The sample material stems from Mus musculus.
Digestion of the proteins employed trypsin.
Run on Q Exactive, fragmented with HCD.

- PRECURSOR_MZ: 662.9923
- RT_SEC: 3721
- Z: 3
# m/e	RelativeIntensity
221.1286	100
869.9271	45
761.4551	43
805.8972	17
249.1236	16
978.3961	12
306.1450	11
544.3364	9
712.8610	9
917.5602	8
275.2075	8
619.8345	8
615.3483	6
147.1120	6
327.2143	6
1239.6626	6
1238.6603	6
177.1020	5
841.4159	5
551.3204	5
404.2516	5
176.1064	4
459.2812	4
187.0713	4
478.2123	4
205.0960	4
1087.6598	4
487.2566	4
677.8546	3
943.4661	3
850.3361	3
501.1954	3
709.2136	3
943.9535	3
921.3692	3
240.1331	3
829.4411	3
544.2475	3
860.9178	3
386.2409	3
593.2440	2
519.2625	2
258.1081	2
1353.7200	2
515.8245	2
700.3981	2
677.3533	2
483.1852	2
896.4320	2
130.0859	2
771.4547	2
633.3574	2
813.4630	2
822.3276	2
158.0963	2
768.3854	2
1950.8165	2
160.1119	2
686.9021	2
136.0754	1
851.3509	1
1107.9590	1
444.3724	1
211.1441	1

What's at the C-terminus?
It is lysine (K).

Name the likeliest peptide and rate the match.
TFGAGEADC[Trioxidation]GLRPLFEKK (fairly high, 90%)

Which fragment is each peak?
221.1286 a2, 869.9271 y16++, 761.4551 y6, 805.8972 y14++, 249.1236 b2, 306.1450 b3, 544.3364 y9++, 712.8610 y12++, 917.5602 y7, 275.2075 y2, 619.8345 y10++, 615.3483 PLFEK internal, 147.1120 y1, 327.2143 GLR internal, 1239.6626 y10 iso1, 1238.6603 y10, 177.1020 FG-CO internal, 841.4159 y15++, 551.3204 y4, 404.2516 y3, 459.2812 y7++, 187.0713 GE internal, 478.2123 C[Trioxidation]GLR internal, 205.0960 FG internal, 1087.6598 y9, 487.2566 PLFE internal, 943.4661 y17++, 860.9178 y16-H2O++, 386.2409 y3-H2O, 258.1081 AGE internal, 515.8245 y8++, 677.3533 y11++, 130.0859 y1-NH3, 768.3854 y13-H2O++, 211.1441 PL internal

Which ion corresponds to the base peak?
The signal at m/z 221.1286 corresponds to a2, namely the first 2 residues (TF), charge 1+, minus CO.